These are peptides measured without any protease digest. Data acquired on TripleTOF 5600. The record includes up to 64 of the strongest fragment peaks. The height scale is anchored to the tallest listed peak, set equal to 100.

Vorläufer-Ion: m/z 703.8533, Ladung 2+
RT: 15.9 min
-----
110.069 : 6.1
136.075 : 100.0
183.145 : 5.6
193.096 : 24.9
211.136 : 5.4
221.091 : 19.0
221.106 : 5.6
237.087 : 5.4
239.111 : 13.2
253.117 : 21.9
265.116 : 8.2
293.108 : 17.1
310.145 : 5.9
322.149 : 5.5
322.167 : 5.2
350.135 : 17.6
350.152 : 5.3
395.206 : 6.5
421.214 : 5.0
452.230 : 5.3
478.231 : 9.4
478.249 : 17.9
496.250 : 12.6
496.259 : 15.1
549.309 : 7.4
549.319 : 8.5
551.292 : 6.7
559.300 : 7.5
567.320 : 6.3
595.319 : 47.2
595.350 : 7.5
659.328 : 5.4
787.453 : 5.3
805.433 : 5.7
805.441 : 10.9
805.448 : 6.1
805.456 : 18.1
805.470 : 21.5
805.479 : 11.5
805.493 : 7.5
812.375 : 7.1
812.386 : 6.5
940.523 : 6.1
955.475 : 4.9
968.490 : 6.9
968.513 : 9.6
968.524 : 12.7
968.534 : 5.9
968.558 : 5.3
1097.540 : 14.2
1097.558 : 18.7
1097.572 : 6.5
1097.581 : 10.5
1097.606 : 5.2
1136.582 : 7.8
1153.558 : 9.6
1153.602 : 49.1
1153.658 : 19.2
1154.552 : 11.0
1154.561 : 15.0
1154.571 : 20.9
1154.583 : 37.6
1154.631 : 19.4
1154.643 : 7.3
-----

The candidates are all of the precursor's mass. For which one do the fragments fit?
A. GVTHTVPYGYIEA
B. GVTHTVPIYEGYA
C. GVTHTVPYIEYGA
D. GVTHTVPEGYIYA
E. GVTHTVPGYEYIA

B

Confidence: secure, 99%
Ions assigned: 110.069 imm. H, 136.075 imm. Y, 253.117 y2, 310.145 y3, 350.135 internal YEG, 395.206 b4, 478.249 b5-H2O, 496.250 b5, 567.320 a6, 595.319 b6, 659.328 b12²⁺, 787.453 b8-H2O, 805.456 b8, 812.386 y7, 940.523 a9, 968.524 b9, 1097.558 b10, 1136.582 b11-H2O, 1154.583 b11